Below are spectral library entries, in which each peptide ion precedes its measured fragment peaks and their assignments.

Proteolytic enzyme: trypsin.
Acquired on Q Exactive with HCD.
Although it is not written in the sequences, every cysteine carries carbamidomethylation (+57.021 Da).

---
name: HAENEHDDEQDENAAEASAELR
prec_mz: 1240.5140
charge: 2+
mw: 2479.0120
mz: [110.072, 137.828, 137.841, 137.884, 137.897, 137.940, 175.119, 209.104, 288.203, 301.505, 310.109, 310.147, 310.194, 320.135, 338.146, 417.249, 452.192, 488.284, 553.245, 575.316, 581.232, 625.231, 646.348, 649.290, 690.295, 718.293, 775.394, 800.375, 833.316, 846.435, 917.470, 948.343, 970.711, 987.514, 1031.516, 1077.388, 1127.461, 1127.944, 1136.472, 1137.449, 1160.552, 1171.993, 1177.496, 1205.451, 1222.995, 1231.515, 1232.007, 1275.578, 1320.469, 1403.628, 1514.677, 1532.680, 1533.665, 1534.648, 1634.554, 1647.714, 1705.598, 1762.722, 1834.667, 1835.703, 1899.791, 1905.691, 1917.554, 2193.765]
RelativeIntensity: [56, 220, 52, 294, 66, 68, 154, 106, 171, 180, 30, 36, 73, 52, 45, 30, 42, 46, 32, 161, 200, 30, 266, 35, 34, 127, 115, 98, 304, 100, 56, 232, 31, 296, 102, 93, 98, 45, 251, 43, 281, 268, 35, 56, 90, 587, 1000, 56, 230, 86, 42, 234, 88, 30, 37, 177, 55, 125, 94, 43, 141, 37, 31, 35]
assignment: ["immonium H", null, null, null, null, null, "y1", "b2", "y2", null, null, "a3", null, "b3-H2O", "b3", "y3", "b4", "y4", null, "y5", "b5", null, "y6", null, "a6", "b6", "y7", null, "b7", "y8", "y9", "b8", null, null, "y10", "b9", "y20-H2O^2", "y20-NH3^2", "y20^2", null, "y11", "y21^2", null, "b10", null, "parent-H2O^2", "parent-NH3^2", "y12", "b11", "y13", "y14-H2O", "y14", null, null, null, "y15", null, "y16", "b16", null, "y17", "b17", null, null]
Chance of being right: 0.99

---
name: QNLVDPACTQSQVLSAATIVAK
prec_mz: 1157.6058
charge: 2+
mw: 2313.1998
mz: [120.081, 147.112, 169.097, 215.131, 218.150, 225.097, 226.082, 233.165, 243.109, 301.505, 311.172, 317.219, 328.192, 329.128, 338.182, 339.166, 356.193, 393.213, 410.240, 430.302, 437.252, 438.235, 455.262, 531.351, 552.279, 553.268, 570.287, 602.388, 673.427, 721.344, 738.380, 760.456, 773.327, 864.462, 872.967, 873.514, 874.546, 883.445, 902.855, 930.477, 944.452, 972.608, 985.466, 1001.467, 1055.488, 1063.507, 1064.019, 1100.680, 1148.585, 1149.103, 1187.706, 1295.574, 1315.729, 1325.590, 1345.729, 1416.809, 1576.838, 1647.863, 1744.932, 1746.904, 1845.829, 1846.861, 1859.966, 1959.008]
RelativeIntensity: [62, 61, 57, 51, 192, 50, 108, 50, 583, 121, 203, 346, 55, 108, 133, 487, 750, 120, 167, 64, 141, 294, 256, 181, 395, 299, 252, 196, 118, 150, 50, 344, 50, 68, 509, 356, 50, 130, 57, 59, 53, 175, 63, 146, 55, 55, 105, 51, 264, 312, 291, 60, 145, 52, 363, 285, 246, 49, 1000, 165, 128, 63, 605, 98]
assignment: [null, "y1", "internal PA", null, "y2", "b2-H2O", "b2-NH3", null, "b2", null, null, "y3", null, "internal PAC", "b3-H2O", "b3-NH3", "b3", null, null, "y4", "b4-H2O", "b4-NH3", "b4", "y5", "b5-H2O", "b5-NH3", "b5", "y6", "y7", "b7-NH3", "b7", "y8", null, "y17-NH3^2", "y17^2", null, null, null, null, "y18^2", null, "y10", null, null, null, null, null, "y11", null, "parent-NH3^2", "y12", null, null, "b12-NH3", null, "y14", "y15", "y16", "y17", null, null, null, "y18", "y19"]
Chance of being right: 0.99

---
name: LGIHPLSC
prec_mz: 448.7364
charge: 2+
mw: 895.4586
mz: [105.067, 110.072, 116.017, 120.081, 129.103, 133.043, 134.028, 143.119, 162.022, 171.113, 173.128, 179.049, 183.149, 186.124, 191.118, 199.181, 211.145, 227.176, 231.045, 232.141, 235.120, 248.071, 251.151, 263.150, 266.081, 290.162, 291.671, 298.176, 301.188, 301.510, 302.203, 308.172, 330.193, 348.204, 376.234, 393.261, 405.226, 417.227, 421.256, 451.740, 458.208, 476.217, 485.285, 487.257, 490.314, 518.308, 560.793, 582.336, 587.330, 589.292, 595.263, 603.399, 605.342, 613.278, 631.393, 690.430, 700.421, 717.350, 718.426, 765.370, 782.449, 783.381, 784.375, 902.463]
RelativeIntensity: [50, 493, 79, 222, 145, 319, 39, 74, 251, 69, 23, 1000, 82, 64, 37, 178, 77, 38, 19, 92, 112, 83, 45, 43, 571, 81, 71, 99, 48, 23, 87, 241, 39, 44, 19, 260, 23, 45, 354, 42, 90, 392, 44, 56, 64, 149, 68, 156, 50, 81, 72, 121, 84, 50, 161, 60, 123, 107, 87, 65, 23, 330, 76, 69]
assignment: [null, "immonium H", null, null, null, "immonium C(cam)", null, "a2", null, "b2", null, "y1", "internal PL-CO", null, null, null, "internal PL", null, null, null, "internal HP", "y2-H2O", "internal IH", null, "y2", null, null, "internal PLS", null, null, null, "internal GIH", null, "internal IHP", null, "a4", "internal GIHP", null, "b4", null, "y4-H2O", "y4", null, null, "a5", "b5", null, null, null, null, "y5-H2O", "a6", null, "y5", "b6", "a7", "b7-H2O", null, "b7", "y7-H2O", null, "y7", null, null]
Chance of being right: 0.99